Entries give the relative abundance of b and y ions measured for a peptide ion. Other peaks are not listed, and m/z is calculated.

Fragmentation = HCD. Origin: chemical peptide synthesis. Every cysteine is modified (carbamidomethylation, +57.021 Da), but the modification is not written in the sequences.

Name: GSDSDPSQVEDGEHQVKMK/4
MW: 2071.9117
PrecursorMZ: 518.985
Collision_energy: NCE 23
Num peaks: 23
145.061 166 b2
260.088 33 b3
347.120 33 b4
400.861 33 y10 3+
433.884 117 y11 3+
462.147 150 b5
476.570 50 y12 3+
478.753 83 y8 2+
536.266 200 y9 2+
537.931 516 y14 3+
559.199 50 b6
576.274 117 y15 3+
600.788 666 y10 2+
605.284 67 y16 3+
643.627 83 y17 3+
646.231 83 b7
650.322 999 y11 2+
714.351 283 y12 2+
757.867 83 y13 2+
774.290 183 b8
806.393 316 y14 2+
863.907 67 y15 2+
873.358 17 b9

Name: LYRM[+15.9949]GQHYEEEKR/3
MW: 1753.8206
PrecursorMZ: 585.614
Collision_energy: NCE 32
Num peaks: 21
175.119 659 y1
303.214 799 y2
427.206 220 y6 2+
432.257 80 y3
433.256 80 b3
451.719 579 b7 2+
495.736 430 y7 2+
533.250 210 b8 2+
561.299 360 y4
588.276 70 y9 2+
597.772 170 b9 2+
662.293 190 b10 2+
690.342 919 y5
726.814 260 b11 2+
739.844 70 y11 2+
765.371 290 b6
790.862 80 b12 2+
821.376 120 y12 2+
853.405 999 y6
902.430 160 b7
990.464 70 y7

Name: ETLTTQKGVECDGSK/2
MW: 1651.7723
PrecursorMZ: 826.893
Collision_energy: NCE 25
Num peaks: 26
147.113 180 y1
231.098 90 b2
234.145 80 y2
291.166 729 y3
344.182 80 b3
406.193 130 y4
445.229 90 b4
566.224 230 y5
604.782 110 y11 2+
655.306 400 y12 2+
674.336 100 b6
695.266 290 y6
711.848 350 y13 2+
762.372 350 y14 2+
802.430 80 b7
851.356 999 y8
859.452 60 b8
958.520 150 b9
979.451 450 y9
1087.563 130 b10
1107.510 190 y10
1208.558 320 y11
1247.594 60 b11
1309.605 240 y12
1362.621 290 b12
1506.674 70 b14